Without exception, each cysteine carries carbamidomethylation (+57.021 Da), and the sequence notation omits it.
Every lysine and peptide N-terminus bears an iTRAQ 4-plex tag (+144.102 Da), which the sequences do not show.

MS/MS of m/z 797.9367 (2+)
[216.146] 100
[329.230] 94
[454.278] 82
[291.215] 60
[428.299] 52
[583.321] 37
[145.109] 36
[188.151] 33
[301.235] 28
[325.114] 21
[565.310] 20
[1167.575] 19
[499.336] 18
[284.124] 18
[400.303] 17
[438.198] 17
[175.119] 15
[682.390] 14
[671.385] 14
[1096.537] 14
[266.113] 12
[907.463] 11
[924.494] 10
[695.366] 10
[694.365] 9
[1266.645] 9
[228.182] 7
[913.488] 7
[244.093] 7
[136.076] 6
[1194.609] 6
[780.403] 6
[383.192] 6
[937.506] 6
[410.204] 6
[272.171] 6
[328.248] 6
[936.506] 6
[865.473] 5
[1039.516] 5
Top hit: AIVAGDQNVEYK (0.99)
Precursor error: -1.1 ppm | Cleavages seen: 10 of 11 | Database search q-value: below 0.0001 | From protein: Four and a half LIM domains protein 1 (Fhl1, P97447) | Species: Mus musculus
Peak annotations:
m/z 136.076: imm. Y
m/z 145.109: cleaved tag
m/z 188.151: a1
m/z 216.146: b1
m/z 244.093: internal DQ
m/z 291.215: y1
m/z 301.235: a2
m/z 329.230: b2
m/z 400.303: a3
m/z 428.299: b3
m/z 454.278: y2
m/z 499.336: b4
m/z 565.310: y3-H2O
m/z 583.321: y3
m/z 671.385: b6
m/z 682.390: y4
m/z 907.463: y6-NH3
m/z 913.488: b8
m/z 924.494: y6
m/z 1039.516: y7
m/z 1096.537: y8
m/z 1167.575: y9
m/z 1266.645: y10

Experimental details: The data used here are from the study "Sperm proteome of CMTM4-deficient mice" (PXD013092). The sample was taken from Mus musculus. Experimental condition: material: sperm; itraq mix: Cmtm4 knockout and wild type. Digestion enzyme: trypsin. Mass spectrometer used: Q Exactive.